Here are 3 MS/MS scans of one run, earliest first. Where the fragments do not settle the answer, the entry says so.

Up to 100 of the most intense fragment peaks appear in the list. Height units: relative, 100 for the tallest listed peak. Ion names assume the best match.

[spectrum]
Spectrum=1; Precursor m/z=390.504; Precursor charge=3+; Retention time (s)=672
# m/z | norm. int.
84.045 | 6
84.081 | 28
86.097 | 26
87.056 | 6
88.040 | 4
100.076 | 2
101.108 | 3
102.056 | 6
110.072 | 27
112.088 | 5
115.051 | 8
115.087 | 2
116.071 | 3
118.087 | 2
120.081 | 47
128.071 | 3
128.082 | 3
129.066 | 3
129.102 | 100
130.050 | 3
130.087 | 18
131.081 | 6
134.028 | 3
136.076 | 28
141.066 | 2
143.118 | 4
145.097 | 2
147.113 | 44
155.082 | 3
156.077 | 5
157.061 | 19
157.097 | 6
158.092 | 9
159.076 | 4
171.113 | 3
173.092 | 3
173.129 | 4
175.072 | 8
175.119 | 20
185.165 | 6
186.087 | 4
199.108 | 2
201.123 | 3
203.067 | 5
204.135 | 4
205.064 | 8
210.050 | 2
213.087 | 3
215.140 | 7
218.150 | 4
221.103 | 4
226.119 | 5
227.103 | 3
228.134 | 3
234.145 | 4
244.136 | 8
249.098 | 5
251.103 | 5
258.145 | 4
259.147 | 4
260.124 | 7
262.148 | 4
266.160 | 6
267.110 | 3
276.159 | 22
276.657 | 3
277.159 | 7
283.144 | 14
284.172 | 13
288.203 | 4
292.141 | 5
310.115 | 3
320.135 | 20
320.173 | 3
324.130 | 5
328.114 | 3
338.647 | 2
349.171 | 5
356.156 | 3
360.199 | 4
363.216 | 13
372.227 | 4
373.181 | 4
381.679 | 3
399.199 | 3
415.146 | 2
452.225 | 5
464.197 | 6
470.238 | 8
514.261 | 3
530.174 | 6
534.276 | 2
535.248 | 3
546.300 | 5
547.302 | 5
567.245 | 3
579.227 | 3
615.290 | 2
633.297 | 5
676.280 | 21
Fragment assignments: y1 +K = 147.113, y3 +SD = 349.171, y4 +D = 464.197, y5 +D = 579.227, y6 +P = 676.280, y6(2+) = 338.647, b2 +SD = 203.067, y1-H2O = 129.102, y1-NH3 = 130.087, a2 = 175.072, imm. K-NH3 = 84.081, imm. D = 88.040, imm. K = 101.108, imm. Y = 136.076
Proposed sequence: SDYKPDDSDK (very likely, 95%)
Mods: none; Matched intensity: 34%; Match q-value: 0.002

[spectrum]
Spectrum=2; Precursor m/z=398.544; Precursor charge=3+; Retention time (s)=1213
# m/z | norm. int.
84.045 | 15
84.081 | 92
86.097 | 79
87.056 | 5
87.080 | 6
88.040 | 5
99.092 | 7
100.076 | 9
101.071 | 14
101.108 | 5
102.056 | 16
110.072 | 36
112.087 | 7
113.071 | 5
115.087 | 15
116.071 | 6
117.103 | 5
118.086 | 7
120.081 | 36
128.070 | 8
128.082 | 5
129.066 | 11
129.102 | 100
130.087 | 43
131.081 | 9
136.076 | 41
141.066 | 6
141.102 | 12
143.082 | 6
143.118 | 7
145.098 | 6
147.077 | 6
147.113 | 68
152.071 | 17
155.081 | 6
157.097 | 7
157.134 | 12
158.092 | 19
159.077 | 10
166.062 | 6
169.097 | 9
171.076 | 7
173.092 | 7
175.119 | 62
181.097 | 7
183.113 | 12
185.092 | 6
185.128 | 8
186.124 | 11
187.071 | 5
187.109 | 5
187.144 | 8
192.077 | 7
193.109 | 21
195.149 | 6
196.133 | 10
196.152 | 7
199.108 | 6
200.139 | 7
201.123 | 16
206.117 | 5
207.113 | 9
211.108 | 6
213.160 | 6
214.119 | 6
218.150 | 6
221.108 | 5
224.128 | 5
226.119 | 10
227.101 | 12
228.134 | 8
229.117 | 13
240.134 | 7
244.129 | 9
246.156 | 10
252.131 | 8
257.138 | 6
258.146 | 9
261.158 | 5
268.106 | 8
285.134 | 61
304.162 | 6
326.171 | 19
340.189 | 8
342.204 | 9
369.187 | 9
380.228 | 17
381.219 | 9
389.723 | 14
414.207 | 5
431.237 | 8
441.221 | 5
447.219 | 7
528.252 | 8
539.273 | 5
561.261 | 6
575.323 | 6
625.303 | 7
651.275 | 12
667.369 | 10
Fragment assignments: no ion series assigned
Proposed sequence: no reliable match

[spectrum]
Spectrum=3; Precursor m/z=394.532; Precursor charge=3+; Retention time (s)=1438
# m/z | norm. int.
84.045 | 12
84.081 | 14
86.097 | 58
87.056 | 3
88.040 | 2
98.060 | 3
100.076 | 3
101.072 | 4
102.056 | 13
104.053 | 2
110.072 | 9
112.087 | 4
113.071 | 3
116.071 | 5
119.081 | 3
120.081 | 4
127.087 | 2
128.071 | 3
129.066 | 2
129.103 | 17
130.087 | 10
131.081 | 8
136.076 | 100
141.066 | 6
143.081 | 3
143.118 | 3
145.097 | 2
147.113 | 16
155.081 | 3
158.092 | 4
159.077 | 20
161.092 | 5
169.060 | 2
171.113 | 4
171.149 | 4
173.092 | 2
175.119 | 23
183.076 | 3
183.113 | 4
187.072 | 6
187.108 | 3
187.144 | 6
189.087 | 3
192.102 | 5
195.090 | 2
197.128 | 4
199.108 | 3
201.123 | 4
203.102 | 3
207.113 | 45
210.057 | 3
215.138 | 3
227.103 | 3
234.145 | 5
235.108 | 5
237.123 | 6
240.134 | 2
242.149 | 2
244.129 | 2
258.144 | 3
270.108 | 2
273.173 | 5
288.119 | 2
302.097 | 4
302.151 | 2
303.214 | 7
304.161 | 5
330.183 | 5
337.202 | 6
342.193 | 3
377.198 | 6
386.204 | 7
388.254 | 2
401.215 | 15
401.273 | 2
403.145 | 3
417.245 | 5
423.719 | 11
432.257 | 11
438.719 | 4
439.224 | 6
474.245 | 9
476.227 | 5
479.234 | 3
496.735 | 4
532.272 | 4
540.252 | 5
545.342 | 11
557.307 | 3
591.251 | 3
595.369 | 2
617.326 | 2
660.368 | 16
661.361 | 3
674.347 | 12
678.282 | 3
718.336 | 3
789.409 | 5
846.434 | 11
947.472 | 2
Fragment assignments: no ion series assigned
Proposed sequence: unassigned

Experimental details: The study's record names Caenorhabditis elegans and Homo sapiens. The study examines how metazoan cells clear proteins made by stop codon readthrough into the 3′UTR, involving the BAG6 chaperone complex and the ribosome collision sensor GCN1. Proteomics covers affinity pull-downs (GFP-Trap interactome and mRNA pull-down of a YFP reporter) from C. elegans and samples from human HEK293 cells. Protease for the digest: trypsin. The peptide ions were fragmented by HCD; the mass spectrometer was Q Exactive HF.